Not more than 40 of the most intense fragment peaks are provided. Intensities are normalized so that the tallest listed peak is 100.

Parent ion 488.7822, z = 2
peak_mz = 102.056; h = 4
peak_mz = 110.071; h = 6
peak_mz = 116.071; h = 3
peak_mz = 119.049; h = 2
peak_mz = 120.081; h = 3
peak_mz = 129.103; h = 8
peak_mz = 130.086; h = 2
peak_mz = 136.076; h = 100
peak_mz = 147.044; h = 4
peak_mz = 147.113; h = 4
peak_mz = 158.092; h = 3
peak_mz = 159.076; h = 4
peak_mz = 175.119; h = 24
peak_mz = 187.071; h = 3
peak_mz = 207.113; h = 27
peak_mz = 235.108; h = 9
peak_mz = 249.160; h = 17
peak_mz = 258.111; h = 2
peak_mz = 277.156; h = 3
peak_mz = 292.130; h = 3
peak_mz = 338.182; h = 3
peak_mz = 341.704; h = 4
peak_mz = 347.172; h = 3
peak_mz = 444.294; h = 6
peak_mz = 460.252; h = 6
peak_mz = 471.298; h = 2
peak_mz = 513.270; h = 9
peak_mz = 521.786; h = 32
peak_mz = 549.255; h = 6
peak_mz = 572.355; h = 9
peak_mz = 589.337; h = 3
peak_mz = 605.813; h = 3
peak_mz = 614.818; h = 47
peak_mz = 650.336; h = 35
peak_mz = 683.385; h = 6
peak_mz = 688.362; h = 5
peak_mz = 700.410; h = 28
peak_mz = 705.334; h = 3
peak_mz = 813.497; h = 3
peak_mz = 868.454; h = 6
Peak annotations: y1 +R (175.12), y4 +GLV (444.29), y5 +Q (572.36), y6 +Q (700.41), y7 +I (813.50), b2 +YI (277.16), y1-17 (158.09), y6-17 (683.39), a2 (249.16), imm. Y (136.08)
Proposed peptide: YIQQGLVR 0.99
PTMs: none
Precursor error: -0.3 ppm
Cleavages seen: 5 of 7
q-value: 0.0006
Neutral mass: 975.550 Da
Residues the ladder does not order: G5-V7

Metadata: The sample under study is from Mus musculus. Protein digestion was performed with trypsin. MS2 spectra: HCD, acquired on Orbitrap Exploris 480.